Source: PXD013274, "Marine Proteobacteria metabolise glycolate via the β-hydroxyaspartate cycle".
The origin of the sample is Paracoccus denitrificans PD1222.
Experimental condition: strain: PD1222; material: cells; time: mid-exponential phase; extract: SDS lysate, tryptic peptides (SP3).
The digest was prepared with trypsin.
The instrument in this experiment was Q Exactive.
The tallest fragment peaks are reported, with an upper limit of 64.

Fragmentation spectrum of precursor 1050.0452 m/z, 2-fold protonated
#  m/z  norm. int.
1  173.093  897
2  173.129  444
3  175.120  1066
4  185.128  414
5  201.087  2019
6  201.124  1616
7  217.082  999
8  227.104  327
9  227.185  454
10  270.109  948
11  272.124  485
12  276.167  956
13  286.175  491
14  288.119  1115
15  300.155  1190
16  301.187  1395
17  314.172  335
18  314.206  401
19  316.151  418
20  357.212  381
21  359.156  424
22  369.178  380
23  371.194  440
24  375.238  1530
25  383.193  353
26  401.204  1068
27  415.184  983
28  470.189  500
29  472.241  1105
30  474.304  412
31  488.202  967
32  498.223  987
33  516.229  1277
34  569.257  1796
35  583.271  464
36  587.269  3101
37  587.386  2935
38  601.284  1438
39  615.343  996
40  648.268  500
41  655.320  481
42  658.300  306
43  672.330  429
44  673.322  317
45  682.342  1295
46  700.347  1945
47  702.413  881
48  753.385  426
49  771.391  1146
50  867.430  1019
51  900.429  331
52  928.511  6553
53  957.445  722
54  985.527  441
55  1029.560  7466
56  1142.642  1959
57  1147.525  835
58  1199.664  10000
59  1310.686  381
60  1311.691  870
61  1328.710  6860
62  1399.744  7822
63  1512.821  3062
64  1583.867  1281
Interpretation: AEVDTALAEGITPEDLVVTR [0.99]
Explained intensity: 86%; Backbone bonds with an ion: 17 of 19; Species: Paracoccus denitrificans; Precursor neutral mass: 2098.076 Da; Order not fixed by the main ion series: A1-E2, P13-E14
Peaks accounted for: a2 173.093, internal VT-CO 173.129, y1 175.120, internal AL 185.128, b2 201.087, internal VT 201.124, internal DT 217.082, internal PE 227.104, internal DTA-H2O 270.109, y2 276.167, internal TAL 286.175, internal DTA 288.119, b3 300.155, internal LAE 314.172, internal VDT 316.151, internal TALA 357.212, internal LAEG 371.194, y3 375.238, internal DTAL 401.204, b4 415.184, y4 474.304, b5-H2O 498.223, b5 516.229, b6-H2O 569.257, b6 587.269, y5 587.386, b7-H2O 682.342, b7 700.347, y6 702.413, b8-H2O 753.385, b8 771.391, b9 900.429, y8 928.511, b10 957.445, y9 1029.560, y10 1142.642, y11 1199.664, y12-H2O 1310.686, y12-NH3 1311.691, y12 1328.710, y13 1399.744, y14 1512.821, y15 1583.867